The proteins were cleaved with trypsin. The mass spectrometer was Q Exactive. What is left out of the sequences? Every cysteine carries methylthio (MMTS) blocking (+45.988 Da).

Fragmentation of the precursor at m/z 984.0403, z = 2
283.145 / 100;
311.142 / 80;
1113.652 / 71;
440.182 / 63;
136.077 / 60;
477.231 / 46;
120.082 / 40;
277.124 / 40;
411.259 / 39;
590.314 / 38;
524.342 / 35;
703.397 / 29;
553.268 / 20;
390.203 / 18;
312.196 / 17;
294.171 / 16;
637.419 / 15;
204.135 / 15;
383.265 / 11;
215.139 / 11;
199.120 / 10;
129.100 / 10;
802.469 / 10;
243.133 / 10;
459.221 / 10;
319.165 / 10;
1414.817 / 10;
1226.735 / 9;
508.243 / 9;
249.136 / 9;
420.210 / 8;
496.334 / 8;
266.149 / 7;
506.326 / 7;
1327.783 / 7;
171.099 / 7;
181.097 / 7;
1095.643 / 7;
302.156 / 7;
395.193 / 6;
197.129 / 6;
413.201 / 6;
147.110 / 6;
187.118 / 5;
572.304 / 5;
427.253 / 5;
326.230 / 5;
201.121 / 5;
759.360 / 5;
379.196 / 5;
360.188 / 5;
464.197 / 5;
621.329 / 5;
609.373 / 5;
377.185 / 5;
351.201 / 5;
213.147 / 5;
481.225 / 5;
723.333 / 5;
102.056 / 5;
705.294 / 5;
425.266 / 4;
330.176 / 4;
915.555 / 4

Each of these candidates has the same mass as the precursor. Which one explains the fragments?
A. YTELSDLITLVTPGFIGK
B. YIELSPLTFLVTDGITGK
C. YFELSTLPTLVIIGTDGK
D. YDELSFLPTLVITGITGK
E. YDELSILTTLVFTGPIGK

Option C, YFELSTLPTLVIIGTDGK.

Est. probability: 99%
Interpreted peaks:
- Imm-E, 102.06
- Imm-F, 120.08
- Imm-Y, 136.08
- y1, 147.11
- int. TL-H2O, 197.13
- y2, 204.14
- int. TL, 215.14
- int. EL, 243.13
- a2, 283.15
- b2, 311.14
- y3, 319.17
- int. VIIG, 383.27
- int. FEL, 390.20
- int. PTLV, 411.26
- y4, 420.21
- b3, 440.18
- y5-H2O, 459.22
- y5, 477.23
- int. PTLVI, 524.34
- b4, 553.27
- y6-H2O, 572.30
- y6, 590.31
- y7, 703.40
- b6-H2O, 723.33
- y8, 802.47
- y9, 915.56
- y11-H2O, 1095.64
- y11, 1113.65
- y12, 1226.74
- y13, 1327.78
- y14, 1414.82